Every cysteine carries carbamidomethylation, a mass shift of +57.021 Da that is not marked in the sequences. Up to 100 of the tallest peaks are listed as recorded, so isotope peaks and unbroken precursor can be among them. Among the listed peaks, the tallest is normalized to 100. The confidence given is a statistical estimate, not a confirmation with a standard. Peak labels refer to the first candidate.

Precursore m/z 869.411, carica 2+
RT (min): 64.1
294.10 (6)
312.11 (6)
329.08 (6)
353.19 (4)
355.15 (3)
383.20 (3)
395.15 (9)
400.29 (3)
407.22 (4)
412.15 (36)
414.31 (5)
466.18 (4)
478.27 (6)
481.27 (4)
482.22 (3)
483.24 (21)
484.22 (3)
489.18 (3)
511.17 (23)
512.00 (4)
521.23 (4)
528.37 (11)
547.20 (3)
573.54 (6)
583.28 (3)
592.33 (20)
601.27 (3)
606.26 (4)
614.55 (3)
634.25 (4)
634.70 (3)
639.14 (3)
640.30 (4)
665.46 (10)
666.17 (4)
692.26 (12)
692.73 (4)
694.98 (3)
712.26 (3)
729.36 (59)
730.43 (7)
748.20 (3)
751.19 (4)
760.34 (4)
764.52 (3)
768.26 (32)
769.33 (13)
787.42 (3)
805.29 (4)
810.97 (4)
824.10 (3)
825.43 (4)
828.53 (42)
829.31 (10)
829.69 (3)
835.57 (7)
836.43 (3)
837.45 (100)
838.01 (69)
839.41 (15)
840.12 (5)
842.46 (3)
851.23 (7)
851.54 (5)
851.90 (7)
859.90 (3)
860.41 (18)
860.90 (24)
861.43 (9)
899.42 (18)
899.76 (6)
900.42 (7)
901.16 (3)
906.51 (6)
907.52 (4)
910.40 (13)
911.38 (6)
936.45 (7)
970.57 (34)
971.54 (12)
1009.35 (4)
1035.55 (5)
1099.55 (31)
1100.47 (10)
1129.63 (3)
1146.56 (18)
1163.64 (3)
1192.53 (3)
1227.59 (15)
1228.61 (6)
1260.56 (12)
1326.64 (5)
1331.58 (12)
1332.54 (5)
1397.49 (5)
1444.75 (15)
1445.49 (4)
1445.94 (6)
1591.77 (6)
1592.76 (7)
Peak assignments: y6+ (729.36), y7+ (828.53), b4+ (412.15), y9+ (970.57), b7+ (768.26), y10+ (1099.55), b5+ (511.17), a5+ (483.24), y5+ (592.33), b11+ (1146.56), y8+ (899.42), precursor-H2O++ (860.41), b8+ (839.41), b14+ (1444.75), y11+ (1227.59), b9+ (910.40), b7+ isotope (769.33), y13++ (692.26), b13+ (1331.58), y9+ isotope (971.54), b12+ (1260.56), y10+ isotope (1100.47), b4-NH3+ (395.15), b15+ isotope (1592.76), y6+ isotope (730.43), b9+ isotope (911.38), b15+ (1591.77), y4+ (478.27), y2+ (294.10), y11+ isotope (1228.61), b13+ isotope (1332.54), y12+ (1326.64), y3+ (407.22), b7-NH3+ (751.19), b5+ isotope (512.00), b3+ (355.15)
First choice: [Gln->pyro-Glu]-QNEGVQEAAVHNALM[Oxidation]K (confident)
Formula: C72H116N22O26S
Neutral mass: 1736.807 Da

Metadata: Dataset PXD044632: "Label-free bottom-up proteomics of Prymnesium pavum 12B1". The sample was prepared from Prymnesium parvum. Experimental condition: strain: 12B1; material: lyophilized cell pellet; extract: tryptic peptides (urea/SDS lysate). Protein cleavage by trypsin. Spectra from Orbitrap Fusion, fragmentation method CID. Expect fragment mass errors of up to 0.5 m/z.